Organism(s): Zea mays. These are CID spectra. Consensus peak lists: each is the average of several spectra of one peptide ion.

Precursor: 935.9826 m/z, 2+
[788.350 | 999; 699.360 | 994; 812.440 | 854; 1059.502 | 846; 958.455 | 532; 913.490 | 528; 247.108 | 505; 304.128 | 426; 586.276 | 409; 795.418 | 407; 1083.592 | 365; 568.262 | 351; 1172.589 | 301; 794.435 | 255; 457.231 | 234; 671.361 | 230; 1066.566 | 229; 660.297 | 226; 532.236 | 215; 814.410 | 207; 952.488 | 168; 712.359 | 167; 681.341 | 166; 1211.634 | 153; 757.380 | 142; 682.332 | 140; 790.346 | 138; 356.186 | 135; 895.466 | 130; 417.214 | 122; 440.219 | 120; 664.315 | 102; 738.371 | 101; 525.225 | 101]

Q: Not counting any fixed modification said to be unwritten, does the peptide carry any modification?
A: No, there is none to report.

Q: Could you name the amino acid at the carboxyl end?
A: Methionine, written M.

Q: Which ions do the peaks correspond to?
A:
247.108: y2 +PM
304.128: y3 +G
417.214: y4 +L
532.236: y5 +D
660.297: y6 +Q
788.350: y8 +GA
958.455: y10 +GL
1059.502: y11 +T
1172.589: y12 +I
356.186: b3 +NQL
457.231: b4 +T
586.276: b5 +E
699.360: b6 +L
812.440: b7 +I
913.490: b8 +T
1083.592: b10 +GL
1211.634: b12 +GA
568.262: b5-H2O
681.341: b6-H2O
682.332: b6-NH3
794.435: b7-H2O
795.418: b7-NH3
895.466: b8-H2O
952.488: b9-H2O
1066.566: b10-NH3
671.361: a6

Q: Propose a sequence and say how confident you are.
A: {"NQLTELITGLGAQDLGPM": "99%"}

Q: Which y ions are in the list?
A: y2, y3, y4, y5, y6, y8, y10, y11 and y12.

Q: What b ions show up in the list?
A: b3, b4, b5, b6, b7, b8, b10 and b12.